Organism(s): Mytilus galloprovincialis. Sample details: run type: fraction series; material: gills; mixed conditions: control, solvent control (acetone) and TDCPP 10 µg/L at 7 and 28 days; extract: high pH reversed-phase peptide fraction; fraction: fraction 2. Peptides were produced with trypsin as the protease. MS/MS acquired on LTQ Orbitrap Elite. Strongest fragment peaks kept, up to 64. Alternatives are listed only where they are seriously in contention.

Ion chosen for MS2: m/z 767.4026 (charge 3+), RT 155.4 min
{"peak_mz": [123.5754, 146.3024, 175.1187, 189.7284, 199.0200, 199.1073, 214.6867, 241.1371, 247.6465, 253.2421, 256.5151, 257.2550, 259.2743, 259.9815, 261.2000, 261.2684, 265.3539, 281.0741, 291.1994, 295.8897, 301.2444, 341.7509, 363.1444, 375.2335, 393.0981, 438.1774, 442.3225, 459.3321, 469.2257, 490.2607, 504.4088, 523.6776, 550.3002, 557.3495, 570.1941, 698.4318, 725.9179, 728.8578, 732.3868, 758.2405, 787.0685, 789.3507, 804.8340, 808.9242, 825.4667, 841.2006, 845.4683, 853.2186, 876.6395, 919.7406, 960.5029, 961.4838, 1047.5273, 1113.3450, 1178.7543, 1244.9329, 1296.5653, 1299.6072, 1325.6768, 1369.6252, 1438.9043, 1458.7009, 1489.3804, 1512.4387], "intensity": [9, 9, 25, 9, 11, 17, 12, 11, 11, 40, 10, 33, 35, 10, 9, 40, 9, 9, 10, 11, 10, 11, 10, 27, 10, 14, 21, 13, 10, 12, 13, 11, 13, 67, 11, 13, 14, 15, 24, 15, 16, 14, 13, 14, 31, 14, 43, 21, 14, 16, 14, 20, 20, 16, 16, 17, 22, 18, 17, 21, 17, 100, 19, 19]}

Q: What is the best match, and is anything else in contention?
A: (tmt)-VLDERPENASDIIEDISR (99%)

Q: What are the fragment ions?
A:
175.1187	y1
301.2444	a1
375.2335	y3
442.3225	b2
490.2607	y4
557.3495	b3
732.3868	y6
825.4667	b5-NH3
845.4683	y7
960.5029	y8
1047.5273	y9
1458.7009	y13

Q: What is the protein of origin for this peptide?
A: Radial spoke head protein 4A (MGAL_10B056313, A0A8B6FT60), residues 48 to 65.